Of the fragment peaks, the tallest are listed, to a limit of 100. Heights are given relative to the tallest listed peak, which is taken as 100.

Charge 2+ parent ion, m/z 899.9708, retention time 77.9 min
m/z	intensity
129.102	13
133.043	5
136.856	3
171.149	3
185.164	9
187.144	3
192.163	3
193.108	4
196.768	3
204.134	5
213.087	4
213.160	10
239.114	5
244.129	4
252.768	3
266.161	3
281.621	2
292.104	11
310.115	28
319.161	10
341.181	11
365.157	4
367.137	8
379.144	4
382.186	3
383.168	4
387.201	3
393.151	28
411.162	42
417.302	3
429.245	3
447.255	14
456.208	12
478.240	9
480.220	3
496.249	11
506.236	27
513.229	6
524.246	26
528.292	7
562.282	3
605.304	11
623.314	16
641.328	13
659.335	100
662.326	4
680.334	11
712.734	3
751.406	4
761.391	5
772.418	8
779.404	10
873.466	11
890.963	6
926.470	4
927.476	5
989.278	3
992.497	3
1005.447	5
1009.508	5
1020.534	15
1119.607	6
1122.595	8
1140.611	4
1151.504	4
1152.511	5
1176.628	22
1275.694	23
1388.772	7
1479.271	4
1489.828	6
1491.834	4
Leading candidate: DGHTIVGVFTIPDKDGK
Confidence in the match: 99%
Modified residues: none; Calculated mass: 1797.9261 Da; Precursor mass error: +0.5 ppm; Source protein: formyltetrahydrofolate dehydrogenase (aldh1l1, A0A8C4HCS5); Protein positions: 65-81; Neutral mass: 1797.927 Da
Ions assigned: 129.10 y1-H2O+, 185.16 internal IV-CO, 204.13 y2+, 213.09 internal PD, 213.16 internal IV, 239.11 internal HT, 244.13 internal DK, 292.10 b3-H2O+, 310.12 b3+, 319.16 y3+, 341.18 internal PDK, 383.17 a4+, 393.15 b4-H2O+, 411.16 b4+, 429.25 y4-H2O+, 447.26 y4+, 456.21 internal PDKD, 496.25 a5+, 506.24 b5-H2O+, 513.23 internal PDKDG, 524.25 b5+, 562.28 y5+, 605.30 b6-H2O+, 623.31 b6+, 641.33 y6-H2O+, 659.34 y6+, 662.33 b7-H2O+, 680.33 b7+, 751.41 a8+, 761.39 b8-H2O+, 772.42 y7+, 779.40 b8+, 873.47 y8+, 890.96 parent-H2O++, 926.47 b9+, 1009.51 b10-H2O+, 1020.53 y9+, 1119.61 y10+, 1122.60 b11-H2O+, 1140.61 b11+, 1176.63 y11+, 1275.69 y12+, 1388.77 y13+, 1489.83 y14+

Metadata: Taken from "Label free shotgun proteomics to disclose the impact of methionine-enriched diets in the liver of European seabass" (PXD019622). In terms of species, the sample is from Dicentrarchus labrax. Experimental condition: material: liver; time: 85 days of feeding. Digestion of the proteins employed trypsin. MS used: Q Exactive.